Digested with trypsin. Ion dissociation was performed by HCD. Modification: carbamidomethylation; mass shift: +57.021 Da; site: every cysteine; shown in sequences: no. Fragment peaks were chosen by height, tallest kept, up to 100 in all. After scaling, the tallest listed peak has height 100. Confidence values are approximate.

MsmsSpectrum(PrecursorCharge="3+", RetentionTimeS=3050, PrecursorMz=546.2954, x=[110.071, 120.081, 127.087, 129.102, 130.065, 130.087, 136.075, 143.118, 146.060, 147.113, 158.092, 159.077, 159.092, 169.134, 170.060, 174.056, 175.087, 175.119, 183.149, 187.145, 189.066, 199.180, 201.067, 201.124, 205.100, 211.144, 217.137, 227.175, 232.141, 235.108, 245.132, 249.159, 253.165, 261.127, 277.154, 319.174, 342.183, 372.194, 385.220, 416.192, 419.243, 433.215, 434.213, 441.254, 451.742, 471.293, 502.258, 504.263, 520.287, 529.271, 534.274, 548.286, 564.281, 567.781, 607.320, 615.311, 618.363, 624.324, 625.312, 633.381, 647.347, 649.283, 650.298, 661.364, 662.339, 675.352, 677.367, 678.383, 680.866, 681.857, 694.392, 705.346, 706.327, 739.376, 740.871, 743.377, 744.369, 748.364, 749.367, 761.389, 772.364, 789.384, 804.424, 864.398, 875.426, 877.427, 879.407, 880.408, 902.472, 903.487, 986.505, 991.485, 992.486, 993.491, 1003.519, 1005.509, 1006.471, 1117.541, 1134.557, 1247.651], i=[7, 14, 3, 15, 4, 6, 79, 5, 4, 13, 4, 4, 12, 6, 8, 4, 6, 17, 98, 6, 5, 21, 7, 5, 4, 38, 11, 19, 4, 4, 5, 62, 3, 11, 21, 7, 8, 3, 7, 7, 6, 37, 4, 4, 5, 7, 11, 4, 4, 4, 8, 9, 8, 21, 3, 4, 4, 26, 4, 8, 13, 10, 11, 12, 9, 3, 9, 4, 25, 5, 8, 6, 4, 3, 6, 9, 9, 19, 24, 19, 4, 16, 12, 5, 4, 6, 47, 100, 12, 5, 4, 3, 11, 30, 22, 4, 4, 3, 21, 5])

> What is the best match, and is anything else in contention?
YIILMTLQDRNEK 99%

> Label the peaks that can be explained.
136.075 → imm Y
249.159 → a2
624.324 → y10 2+
680.866 → y11 2+
1003.519 → y8
567.781 → y9 2+
1134.557 → y9
277.154 → b2
789.384 → y6
129.102 → y1-H2O
147.113 → y1
902.472 → y7
502.258 → y8 2+
130.087 → y1-NH3
1247.651 → y10
451.742 → y7 2+
772.364 → y6-NH3
529.271 → y4-NH3
615.311 → y10-H2O 2+
1117.541 → y9-NH3

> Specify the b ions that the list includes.
b2.